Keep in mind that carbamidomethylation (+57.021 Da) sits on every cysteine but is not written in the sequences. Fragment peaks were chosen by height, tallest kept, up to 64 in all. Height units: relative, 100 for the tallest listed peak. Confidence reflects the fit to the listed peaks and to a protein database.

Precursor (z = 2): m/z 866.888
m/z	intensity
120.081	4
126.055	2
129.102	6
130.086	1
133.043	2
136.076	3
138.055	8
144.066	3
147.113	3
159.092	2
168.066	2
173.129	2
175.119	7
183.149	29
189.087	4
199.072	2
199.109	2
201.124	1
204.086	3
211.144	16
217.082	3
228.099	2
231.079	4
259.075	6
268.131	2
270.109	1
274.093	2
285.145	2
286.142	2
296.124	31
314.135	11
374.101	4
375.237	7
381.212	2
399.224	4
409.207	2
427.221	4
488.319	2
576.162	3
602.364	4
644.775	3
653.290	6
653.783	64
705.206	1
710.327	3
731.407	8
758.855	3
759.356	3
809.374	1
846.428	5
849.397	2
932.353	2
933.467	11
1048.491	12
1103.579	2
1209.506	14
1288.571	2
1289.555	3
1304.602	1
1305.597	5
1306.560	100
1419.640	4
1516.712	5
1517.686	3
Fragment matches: no ion series assigned
Ranked matches: unassigned
Observed mass: 1731.761 Da

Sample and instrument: The sample is from Dicentrarchus labrax. The study characterises the serum proteome of European sea bass by shotgun proteomics and compares serum from fish vaccinated against red-spotted grouper nervous necrosis nodavirus (RGNNV) with serum from unvaccinated fish. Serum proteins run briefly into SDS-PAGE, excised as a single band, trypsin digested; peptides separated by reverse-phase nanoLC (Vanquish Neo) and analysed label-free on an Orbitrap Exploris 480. Sample details: material: blood serum. Peptides were produced with trypsin as the protease. The instrument used was Orbitrap Exploris 480.